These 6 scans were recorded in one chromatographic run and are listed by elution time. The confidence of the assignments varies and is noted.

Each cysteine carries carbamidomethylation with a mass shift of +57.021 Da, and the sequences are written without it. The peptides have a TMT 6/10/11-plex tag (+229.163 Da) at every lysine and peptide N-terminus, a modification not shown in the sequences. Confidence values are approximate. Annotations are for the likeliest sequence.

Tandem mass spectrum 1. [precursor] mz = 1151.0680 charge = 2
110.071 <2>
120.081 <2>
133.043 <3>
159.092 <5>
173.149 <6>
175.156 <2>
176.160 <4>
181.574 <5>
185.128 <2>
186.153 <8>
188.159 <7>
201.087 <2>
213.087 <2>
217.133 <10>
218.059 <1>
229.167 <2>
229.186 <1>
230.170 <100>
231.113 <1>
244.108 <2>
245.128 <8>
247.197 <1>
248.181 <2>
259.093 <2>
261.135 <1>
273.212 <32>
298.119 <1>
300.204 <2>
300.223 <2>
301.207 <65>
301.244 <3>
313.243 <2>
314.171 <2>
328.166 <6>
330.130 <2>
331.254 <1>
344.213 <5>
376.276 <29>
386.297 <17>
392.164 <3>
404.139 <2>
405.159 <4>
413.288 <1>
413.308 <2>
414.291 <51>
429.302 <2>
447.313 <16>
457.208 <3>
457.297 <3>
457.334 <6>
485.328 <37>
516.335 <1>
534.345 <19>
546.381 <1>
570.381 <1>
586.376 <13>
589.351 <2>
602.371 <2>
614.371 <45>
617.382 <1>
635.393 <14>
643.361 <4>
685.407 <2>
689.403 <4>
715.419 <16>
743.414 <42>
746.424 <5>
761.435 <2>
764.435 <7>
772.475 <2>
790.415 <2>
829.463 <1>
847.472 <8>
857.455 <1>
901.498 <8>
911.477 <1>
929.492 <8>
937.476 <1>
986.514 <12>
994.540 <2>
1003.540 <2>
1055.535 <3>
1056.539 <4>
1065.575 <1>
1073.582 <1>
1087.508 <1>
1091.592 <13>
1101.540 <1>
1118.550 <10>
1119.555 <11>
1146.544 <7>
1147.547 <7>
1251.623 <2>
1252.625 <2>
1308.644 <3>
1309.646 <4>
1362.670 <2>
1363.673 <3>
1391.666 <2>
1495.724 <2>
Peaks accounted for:
imm(F) 120.081
imm(C(cam)) 133.043
imm(W) 159.092
int(LA) 185.128
int(AE) 201.087
int(PF-CO) 217.133
int(GC) 218.059
intact tag 230.170
int(WG) 244.108
int(PF) 245.128
int(EE) 259.093
a1 273.212
b1 301.207
int(LAE) 314.171
int(AEE) 330.130
y1 376.276
a2 386.297
int(PFM[+15.9949]) 392.164
int(WGC) 404.139
int(CPF) 405.159
b2 414.291
y2-H2O 429.302
y2 447.313
a3 457.334
b3 485.328
y3-H2O 516.335
y3 534.345
a4 586.376
b4 614.371
y4-H2O 617.382
y4 635.393
a5 715.419
b5 743.414
y5-H2O 746.424
y5 764.435
y6-CH4SO 847.472
a6 901.498
y6 911.477
b6 929.492
b7 986.514
y7-CH4SO 994.540
y8-CH4SO 1091.592
a8 1118.550
a8 M+1 1119.555
b8 1146.544
b8 M+1 1147.547
y9-CH4SO 1251.623
y9-CH4SO M+1 1252.625
y10-CH4SO 1308.644
y10-CH4SO M+1 1309.646
Call: ALAEEWGCPFM[+15.9949]ETSAK - 0.99

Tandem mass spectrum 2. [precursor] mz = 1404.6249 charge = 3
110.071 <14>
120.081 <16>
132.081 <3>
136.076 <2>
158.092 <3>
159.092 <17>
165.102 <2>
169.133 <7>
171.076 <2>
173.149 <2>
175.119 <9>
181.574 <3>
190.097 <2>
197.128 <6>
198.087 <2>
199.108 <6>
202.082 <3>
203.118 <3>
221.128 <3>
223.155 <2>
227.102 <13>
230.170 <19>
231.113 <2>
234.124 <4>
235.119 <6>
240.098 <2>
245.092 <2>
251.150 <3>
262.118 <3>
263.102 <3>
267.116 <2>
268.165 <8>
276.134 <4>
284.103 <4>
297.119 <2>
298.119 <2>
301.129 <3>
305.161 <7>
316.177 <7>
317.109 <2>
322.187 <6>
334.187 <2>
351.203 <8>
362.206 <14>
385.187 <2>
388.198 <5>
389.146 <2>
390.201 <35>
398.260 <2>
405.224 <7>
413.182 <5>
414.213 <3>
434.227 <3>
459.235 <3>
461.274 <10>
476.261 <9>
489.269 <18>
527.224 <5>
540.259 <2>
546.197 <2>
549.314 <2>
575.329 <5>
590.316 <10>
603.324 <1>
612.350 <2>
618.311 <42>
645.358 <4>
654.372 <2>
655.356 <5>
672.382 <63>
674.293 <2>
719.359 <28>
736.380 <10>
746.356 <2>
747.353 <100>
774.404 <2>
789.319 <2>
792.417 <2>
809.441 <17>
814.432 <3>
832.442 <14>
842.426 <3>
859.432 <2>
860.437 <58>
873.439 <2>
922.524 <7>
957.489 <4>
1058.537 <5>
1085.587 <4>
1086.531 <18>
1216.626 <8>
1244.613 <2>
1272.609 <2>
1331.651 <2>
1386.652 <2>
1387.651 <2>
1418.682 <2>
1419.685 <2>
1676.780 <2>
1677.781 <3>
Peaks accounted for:
imm(H) 110.071
imm(F) 120.081
imm(Y) 136.076
y1-NH3 158.092
imm(W) 159.092
int(PV-CO) 169.133
y1 175.119
int(PV) 197.128
int(PE-CO) 199.108
int(SN) 202.082
int(LH-CO) 223.155
int(PE) 227.102
intact tag 230.170
int(HP) 235.119
int(LH) 251.150
y4-NH3²⁺ 262.118
int(FD) 263.102
int(PVA) 268.165
int(FQ) 276.134
int(WN) 301.129
y2-NH3 305.161
int(NSD) 317.109
y2 322.187
int(HPV) 334.187
a1 362.206
b1 390.201
y3-CH4SO 405.224
int(PEW) 413.182
int(YLH) 414.213
a2 461.274
y4-CH4SO 476.261
b2 489.269
int(PEWN) 527.224
y4 540.259
y5-CH4SO 575.329
a3 590.316
b3 618.311
y6-CH4SO 672.382
int(PEWNF) 674.293
y6-NH3 719.359
y6 736.380
b4 747.353
int(PEWNFD) 789.319
y7-CH4SO 809.441
a5 832.442
b5-H2O 842.426
b5 860.437
y7 873.439
y8-CH4SO 922.524
b6 957.489
a7 1058.537
y9-CH4SO 1085.587
b7 1086.531
y10-CH4SO 1216.626
a8 1244.613
b8 1272.609
y11-CH4SO 1331.651
b9 1386.652
b9 M+1 1387.651
y12-CH4SO 1418.682
y12-CH4SO M+1 1419.685
y15-CH4SO 1676.780
y15-CH4SO M+1 1677.781
Call: CVEELPEWNFDGSSTFQSEGSNSDMYLHPVAM[+15.9949]FR - 0.90

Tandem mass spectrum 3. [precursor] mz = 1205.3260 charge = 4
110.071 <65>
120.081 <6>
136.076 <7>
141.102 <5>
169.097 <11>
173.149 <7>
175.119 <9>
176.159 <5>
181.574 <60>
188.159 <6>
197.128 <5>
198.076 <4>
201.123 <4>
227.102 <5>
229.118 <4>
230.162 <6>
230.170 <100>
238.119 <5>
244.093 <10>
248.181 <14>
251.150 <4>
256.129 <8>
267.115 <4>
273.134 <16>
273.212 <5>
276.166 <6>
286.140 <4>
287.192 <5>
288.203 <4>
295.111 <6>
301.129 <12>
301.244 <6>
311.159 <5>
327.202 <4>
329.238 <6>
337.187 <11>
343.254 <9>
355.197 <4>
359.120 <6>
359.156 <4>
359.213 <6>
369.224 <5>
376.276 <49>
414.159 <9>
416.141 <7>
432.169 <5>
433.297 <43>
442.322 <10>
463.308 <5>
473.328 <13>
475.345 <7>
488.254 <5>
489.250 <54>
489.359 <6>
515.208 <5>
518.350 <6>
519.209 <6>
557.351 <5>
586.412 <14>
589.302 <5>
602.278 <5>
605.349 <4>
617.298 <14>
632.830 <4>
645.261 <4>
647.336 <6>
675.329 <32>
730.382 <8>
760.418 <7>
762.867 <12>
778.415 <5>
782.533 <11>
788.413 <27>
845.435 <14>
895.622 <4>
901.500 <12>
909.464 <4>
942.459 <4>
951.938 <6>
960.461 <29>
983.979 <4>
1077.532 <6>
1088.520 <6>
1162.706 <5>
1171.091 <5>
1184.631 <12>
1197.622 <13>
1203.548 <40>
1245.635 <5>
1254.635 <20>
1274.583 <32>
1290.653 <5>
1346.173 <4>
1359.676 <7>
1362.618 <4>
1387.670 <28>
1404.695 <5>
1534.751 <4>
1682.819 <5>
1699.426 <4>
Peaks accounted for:
imm(H) 110.071
imm(F) 120.081
imm(Y) 136.076
int(AP-CO) 141.102
int(AP) 169.097
int(VE-CO) 201.123
int(VE) 229.118
intact tag 230.170
int(PAS-H2O) 238.119
int(DQ) 244.093
int(IH) 251.150
int(PAS) 256.129
int(YM-CO) 267.115
int(HY-CO) 273.134
int(LGD) 286.140
b1 287.192
int(YM) 295.111
int(HY) 301.129
int(PASV) 355.197
int(DQD) 359.120
int(TEQ) 359.156
y1 376.276
int(GDQD) 416.141
int(HYM) 432.169
y2 433.297
b3 489.250
a4 647.336
b4 675.329
a5 760.418
b12²⁺ 762.867
y5 778.415
b5 788.413
b6 845.435
b7-H2O 942.459
b15-NH3²⁺ 951.938
b7 960.461
b8 1088.520
b9 1203.548
b10 1274.583
a11 1359.676
b11 1387.670
Call: GSDWLGDQDAIHYMTEQAPASVVELENYGM[+15.9949]PFSRTEDGK - 0.50; alternatively GSDWLGDQDAIHYM[+15.9949]TEQAPASVVELENYGMPFSRTEDGK - 0.40

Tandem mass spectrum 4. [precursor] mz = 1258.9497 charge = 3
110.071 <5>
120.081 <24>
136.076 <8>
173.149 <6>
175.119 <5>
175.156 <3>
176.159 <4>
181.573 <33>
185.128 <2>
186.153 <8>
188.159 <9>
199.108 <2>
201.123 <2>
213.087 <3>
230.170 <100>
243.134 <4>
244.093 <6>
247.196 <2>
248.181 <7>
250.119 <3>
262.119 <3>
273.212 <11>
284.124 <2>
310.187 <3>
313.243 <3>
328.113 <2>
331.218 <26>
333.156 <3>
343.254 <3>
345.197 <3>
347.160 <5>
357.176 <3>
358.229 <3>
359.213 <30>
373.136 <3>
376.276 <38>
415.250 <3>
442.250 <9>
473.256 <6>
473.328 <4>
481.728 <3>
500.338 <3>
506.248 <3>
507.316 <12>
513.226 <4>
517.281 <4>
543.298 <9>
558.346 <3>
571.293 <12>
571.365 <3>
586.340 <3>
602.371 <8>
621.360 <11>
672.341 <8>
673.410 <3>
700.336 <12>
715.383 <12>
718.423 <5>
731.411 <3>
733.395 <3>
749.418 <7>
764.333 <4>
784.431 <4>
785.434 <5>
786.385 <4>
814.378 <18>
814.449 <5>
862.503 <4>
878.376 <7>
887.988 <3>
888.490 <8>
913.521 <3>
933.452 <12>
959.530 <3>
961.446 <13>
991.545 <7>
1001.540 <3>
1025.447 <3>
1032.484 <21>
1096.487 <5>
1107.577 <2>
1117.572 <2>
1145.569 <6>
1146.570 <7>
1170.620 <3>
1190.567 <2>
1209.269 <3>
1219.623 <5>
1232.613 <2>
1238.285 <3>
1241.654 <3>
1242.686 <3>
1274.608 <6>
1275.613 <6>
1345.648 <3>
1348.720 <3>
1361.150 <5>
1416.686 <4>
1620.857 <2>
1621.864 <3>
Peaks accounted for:
imm(F) 120.081
imm(Y) 136.076
intact tag 230.170
a1 331.218
int(NFA) 333.156
int(LQD) 357.176
b1 359.213
int(EEN) 373.136
y1 376.276
b2-CH4SO 442.250
b2 506.248
y2 507.316
b3-CH4SO 571.293
y3 621.360
b4-CH4SO 700.336
y4-H2O 731.411
y4 749.418
b4 764.333
b5-CH4SO 814.378
y5 862.503
b5 878.376
y13²⁺ 887.988
b6-CH4SO 961.446
y6 991.545
b6 1025.447
b7-CH4SO 1032.484
b7 1096.487
b8-CH4SO 1145.569
b8-CH4SO M+1 1146.570
b9-CH4SO 1274.608
b9-CH4SO M+1 1275.613
b10-CH4SO 1345.648
b11-CH4SO 1416.686
Call: EM[+15.9949]EENFALEAANYQDTIGRLQDEIQNMK - 0.90

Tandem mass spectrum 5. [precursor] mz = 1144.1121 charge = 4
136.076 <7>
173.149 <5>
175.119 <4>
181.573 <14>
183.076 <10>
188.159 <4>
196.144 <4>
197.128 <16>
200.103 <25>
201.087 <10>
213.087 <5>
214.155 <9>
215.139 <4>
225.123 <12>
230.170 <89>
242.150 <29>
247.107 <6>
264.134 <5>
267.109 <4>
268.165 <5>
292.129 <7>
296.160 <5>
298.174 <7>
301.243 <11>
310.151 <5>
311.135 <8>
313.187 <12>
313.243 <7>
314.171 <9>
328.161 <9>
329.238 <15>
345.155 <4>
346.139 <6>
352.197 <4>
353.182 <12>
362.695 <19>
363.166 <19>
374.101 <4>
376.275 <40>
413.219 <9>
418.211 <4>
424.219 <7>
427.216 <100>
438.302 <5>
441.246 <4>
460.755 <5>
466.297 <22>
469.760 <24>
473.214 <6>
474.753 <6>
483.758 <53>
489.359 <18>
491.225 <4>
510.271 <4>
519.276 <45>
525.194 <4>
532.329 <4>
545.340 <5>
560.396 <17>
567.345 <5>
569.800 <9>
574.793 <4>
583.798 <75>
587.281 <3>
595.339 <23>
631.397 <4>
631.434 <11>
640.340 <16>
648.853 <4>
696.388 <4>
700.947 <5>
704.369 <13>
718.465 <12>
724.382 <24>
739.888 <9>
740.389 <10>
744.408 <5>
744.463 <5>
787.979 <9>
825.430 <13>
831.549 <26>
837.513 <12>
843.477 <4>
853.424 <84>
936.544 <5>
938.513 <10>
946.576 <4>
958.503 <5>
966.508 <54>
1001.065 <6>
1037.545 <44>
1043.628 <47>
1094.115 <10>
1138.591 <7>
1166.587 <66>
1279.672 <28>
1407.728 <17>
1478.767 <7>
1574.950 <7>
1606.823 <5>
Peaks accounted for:
imm(Y) 136.076
int(AE-H2O) 183.076
int(QA) 200.103
int(AE) 201.087
int(PD) 213.087
int(LQ-CO) 214.155
intact tag 230.170
int(LQ) 242.150
int(QY-CO) 264.134
int(HE) 267.109
int(QY) 292.129
int(EIA-H2O) 296.160
b3²⁺ 298.174
a1 301.243
int(LQA) 313.187
int(EIA) 314.171
int(QAQ) 328.161
b1 329.238
b4²⁺ 362.695
int(QYA) 363.166
y1 376.275
b5-H2O²⁺ 418.211
b5²⁺ 427.216
a2 438.302
int(LQAQ) 441.246
b2 466.297
b6-H2O²⁺ 474.753
b6²⁺ 483.758
y2 489.359
int(QYAQ) 491.225
b7-H2O²⁺ 510.271
b7²⁺ 519.276
int(HEEE) 525.194
int(SSK) 532.329
y3 560.396
a3 567.345
b8-H2O²⁺ 574.793
b8²⁺ 583.798
b3 595.339
int(VSSK) 631.397
y4 631.434
b9²⁺ 640.340
a4 696.388
y9²⁺ 700.947
b10²⁺ 704.369
y5 718.465
b4 724.382
b11²⁺ 739.888
b11²⁺ M+1 740.389
y10²⁺ 744.463
y11²⁺ 787.979
a5 825.430
y6 831.549
y12²⁺ 837.513
b5 853.424
a6 938.513
y7 946.576
b6 966.508
b7 1037.545
y8 1043.628
a8 1138.591
b8 1166.587
b9 1279.672
b10 1407.728
b11 1478.767
y11 1574.950
b12 1606.823
Call: VHEEEIAELQAQIQYAQISVEM[+15.9949]DVSSKPDLSAALK - 0.99

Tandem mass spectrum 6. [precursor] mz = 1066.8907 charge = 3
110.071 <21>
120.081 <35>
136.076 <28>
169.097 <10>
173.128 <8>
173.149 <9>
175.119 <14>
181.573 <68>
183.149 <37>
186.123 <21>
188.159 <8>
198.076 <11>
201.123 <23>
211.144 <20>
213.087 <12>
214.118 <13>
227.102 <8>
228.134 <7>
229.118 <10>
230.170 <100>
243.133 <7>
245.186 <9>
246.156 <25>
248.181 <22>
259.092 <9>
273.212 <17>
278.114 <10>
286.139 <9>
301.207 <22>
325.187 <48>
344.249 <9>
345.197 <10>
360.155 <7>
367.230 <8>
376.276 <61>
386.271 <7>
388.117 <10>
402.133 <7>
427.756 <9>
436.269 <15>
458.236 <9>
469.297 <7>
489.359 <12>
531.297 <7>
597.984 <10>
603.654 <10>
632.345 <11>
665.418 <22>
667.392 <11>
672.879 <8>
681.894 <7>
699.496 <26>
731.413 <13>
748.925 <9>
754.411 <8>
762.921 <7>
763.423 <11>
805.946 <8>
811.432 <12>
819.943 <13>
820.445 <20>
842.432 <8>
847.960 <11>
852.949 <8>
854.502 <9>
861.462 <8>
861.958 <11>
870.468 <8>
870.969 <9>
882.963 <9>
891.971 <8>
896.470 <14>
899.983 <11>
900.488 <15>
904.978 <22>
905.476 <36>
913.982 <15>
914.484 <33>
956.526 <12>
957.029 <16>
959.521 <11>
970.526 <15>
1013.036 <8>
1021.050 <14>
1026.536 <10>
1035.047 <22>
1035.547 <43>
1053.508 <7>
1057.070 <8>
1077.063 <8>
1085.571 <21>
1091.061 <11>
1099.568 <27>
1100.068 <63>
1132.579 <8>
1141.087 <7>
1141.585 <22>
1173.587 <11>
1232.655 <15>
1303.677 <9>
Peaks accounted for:
imm(F) 120.081
imm(Y) 136.076
intact tag 230.170
y2 245.186
int(VAD) 286.139
int(PLN) 325.187
b1 386.271
b5-NH3²⁺ 427.756
b5²⁺ 436.269
b9-NH3²⁺ 672.879
b10-NH3²⁺ 754.411
b10²⁺ 762.921
b10²⁺ M+1 763.423
b11-NH3²⁺ 811.432
b11²⁺ 819.943
b11²⁺ M+1 820.445
y8 854.502
b12-H2O²⁺ 861.462
b12-NH3²⁺ 861.958
b12²⁺ 870.468
b12²⁺ M+1 870.969
b13-H2O²⁺ 904.978
b13-NH3²⁺ 905.476
b13²⁺ 913.982
b13²⁺ M+1 914.484
b14²⁺ 970.526
b15-NH3²⁺ 1026.536
b15²⁺ 1035.047
b15²⁺ M+1 1035.547
b16-NH3²⁺ 1091.061
b16²⁺ 1099.568
b16²⁺ M+1 1100.068
Call: RTLRDIETFYNTSIEEM[+15.9949]PLNVADLI - 0.90

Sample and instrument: The sample material stems from Mus musculus. Experimental condition: strain: C57BL/6J background; material: hippocampus; time: postnatal day 20; extract: total proteome (phospho-enrichment flow-through), high-pH reversed-phase fraction; tmt mix: 5 control and 5 Ndr1/2 double knockout hippocampi; fraction: high-pH fraction 4. The proteins had been digested by trypsin. The spectra come from Orbitrap Eclipse, and fragmentation was by HCD.